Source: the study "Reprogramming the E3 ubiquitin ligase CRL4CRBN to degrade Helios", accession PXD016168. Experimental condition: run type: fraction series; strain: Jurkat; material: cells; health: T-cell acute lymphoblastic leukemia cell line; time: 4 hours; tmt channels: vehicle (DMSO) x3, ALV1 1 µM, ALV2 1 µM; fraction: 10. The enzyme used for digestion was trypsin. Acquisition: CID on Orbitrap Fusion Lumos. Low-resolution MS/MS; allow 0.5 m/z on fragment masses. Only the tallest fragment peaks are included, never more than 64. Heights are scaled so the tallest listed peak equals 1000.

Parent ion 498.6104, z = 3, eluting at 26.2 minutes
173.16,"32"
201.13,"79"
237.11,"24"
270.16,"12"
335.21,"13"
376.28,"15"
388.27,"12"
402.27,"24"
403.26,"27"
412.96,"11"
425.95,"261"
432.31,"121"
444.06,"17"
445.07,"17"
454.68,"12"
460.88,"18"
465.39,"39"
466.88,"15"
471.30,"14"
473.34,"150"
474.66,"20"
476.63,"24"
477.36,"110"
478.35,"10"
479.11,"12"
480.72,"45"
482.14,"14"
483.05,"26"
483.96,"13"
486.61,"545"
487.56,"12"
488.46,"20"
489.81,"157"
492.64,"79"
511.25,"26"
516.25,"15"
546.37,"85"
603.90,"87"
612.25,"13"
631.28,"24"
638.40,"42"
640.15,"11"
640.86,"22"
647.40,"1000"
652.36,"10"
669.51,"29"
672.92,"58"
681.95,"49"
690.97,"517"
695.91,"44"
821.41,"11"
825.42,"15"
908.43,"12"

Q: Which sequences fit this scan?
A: ISSDLDGHPVPK[TMT6plex]
How sure: confident, 99%

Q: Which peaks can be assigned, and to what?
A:
m/z 473.34: y(2)
m/z 237.11: y(2) 2+
m/z 669.51: y(4)
m/z 432.31: y(6) 2+
m/z 489.81: y(7) 2+
m/z 546.37: y(8) 2+
m/z 603.90: y(9) 2+
m/z 647.40: y(10) 2+
m/z 690.97: y(11) 2+
m/z 201.13: b(2)
m/z 403.26: b(4)
m/z 631.28: b(6)
m/z 825.42: b(8)
m/z 511.25: b(10) 2+
m/z 638.40: y(10)-H2O 2+
m/z 425.95: y(10)-H2O 3+
m/z 681.95: y(11)-H2O 2+
m/z 173.16: a(2)
m/z 492.64: parent-H2O 3+

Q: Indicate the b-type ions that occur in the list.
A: b2, b4, b6, b8 and b10.

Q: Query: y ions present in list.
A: y2, y4, y6, y7, y8, y9, y10 and y11.

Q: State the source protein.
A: Transketolase (TKT, P29401), residues 103 to 114.